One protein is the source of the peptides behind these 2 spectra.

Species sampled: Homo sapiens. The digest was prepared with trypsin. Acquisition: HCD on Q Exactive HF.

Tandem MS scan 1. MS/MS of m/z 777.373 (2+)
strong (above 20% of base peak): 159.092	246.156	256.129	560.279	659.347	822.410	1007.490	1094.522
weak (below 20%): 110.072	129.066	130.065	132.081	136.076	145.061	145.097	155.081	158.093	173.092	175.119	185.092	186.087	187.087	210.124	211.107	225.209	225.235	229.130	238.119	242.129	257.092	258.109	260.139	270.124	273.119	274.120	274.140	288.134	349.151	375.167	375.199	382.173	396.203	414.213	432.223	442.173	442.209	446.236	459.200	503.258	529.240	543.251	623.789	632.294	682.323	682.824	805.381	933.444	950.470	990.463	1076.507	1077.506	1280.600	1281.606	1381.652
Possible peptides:
* ATTWSGQYVGGAEAR (high, 99%)
Identified fragments:
- y11, 1094.522
- y6, 560.279
- y10, 1007.490
- imm. W, 159.092
- y8, 822.410
- y7, 659.347
- b3-H2O, 256.129
- y2, 246.156
- y9, 950.470
- int(TW-CO), 260.139
- int(TW), 288.134
- y12 13C, 1281.606
- y12, 1280.600
- y1, 175.119
- y5, 503.258
- b4-H2O, 442.209
- y11-NH3, 1077.506
- b2-H2O, 155.081
- y13, 1381.652
- imm. Y, 136.076
- b2, 173.092
- y9-NH3, 933.444
- int(WS), 274.120
- y3, 375.199
- y11-H2O, 1076.507
- int(GA), 129.066
- y10-NH3, 990.463
- y4, 446.236
- int(GQ), 186.087
- b3, 274.140
- int(SGQ), 273.119
- a2, 145.097
- b5-H2O, 529.240
- y13-H2O++ 13C, 682.824
- int(TW-H2O), 270.124
- y13-H2O++, 682.323
- int(GAE), 258.109
- y6-NH3, 543.251
- y12-NH3++, 632.294
- int(WSGQ), 459.200
- y2-NH3, 229.130
- int(GQY), 349.151
- int(TWS), 375.167
- y1-NH3, 158.093
- int(SG), 145.061
- y8-NH3, 805.381

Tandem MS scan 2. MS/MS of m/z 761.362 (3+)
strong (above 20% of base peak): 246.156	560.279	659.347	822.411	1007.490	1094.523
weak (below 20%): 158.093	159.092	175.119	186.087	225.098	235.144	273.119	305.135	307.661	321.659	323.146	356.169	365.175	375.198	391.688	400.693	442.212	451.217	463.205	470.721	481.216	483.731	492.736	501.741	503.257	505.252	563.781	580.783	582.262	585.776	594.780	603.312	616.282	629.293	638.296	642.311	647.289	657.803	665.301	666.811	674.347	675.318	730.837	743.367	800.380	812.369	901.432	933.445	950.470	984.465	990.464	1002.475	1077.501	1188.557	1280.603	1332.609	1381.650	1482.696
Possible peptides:
* YRNAHSATTWSGQYVGGAEAR (high, 99%)
Identified fragments:
- y6, 560.279
- y7, 659.347
- y8, 822.411
- y11, 1094.523
- y10, 1007.490
- y2, 246.156
- imm. W, 159.092
- b13++, 730.837
- y5, 503.257
- b9-H2O++, 492.736
- b5, 642.311
- b8-H2O++, 442.212
- y12, 1280.603
- y9, 950.470
- b6++, 365.175
- y1, 175.119
- b9-H2O, 984.465
- b8++, 451.217
- b7++, 400.693
- b9, 1002.475
- int(NAH), 323.146
- b7, 800.380
- b7-H2O++, 391.688
- b9++, 501.741
- int(NA), 186.087
- b11-H2O++, 629.293
- b14++, 812.369
- y11-NH3, 1077.501
- y10-NH3, 990.464
- int(SGQ), 273.119
- b5++, 321.659
- y13, 1381.650
- b11++, 638.296
- b8, 901.432
- b6-H2O++, 356.169
- y9-NH3, 933.445
- y1-NH3, 158.093
- b10-H2O++, 585.776
- y3, 375.198
- b12, 1332.609
- b10, 1188.557
- int(HS), 225.098
- b4, 505.252
- b12-H2O++, 657.803
- b10++, 594.780
- b12++, 666.811
- y14, 1482.696

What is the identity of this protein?
Streptavidin (P22629, Streptomyces avidinii).

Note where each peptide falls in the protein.
YRNAHSATTWSGQYVGGAEAR (107-127), ATTWSGQYVGGAEAR (113-127).

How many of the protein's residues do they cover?
21/183 residues (11%).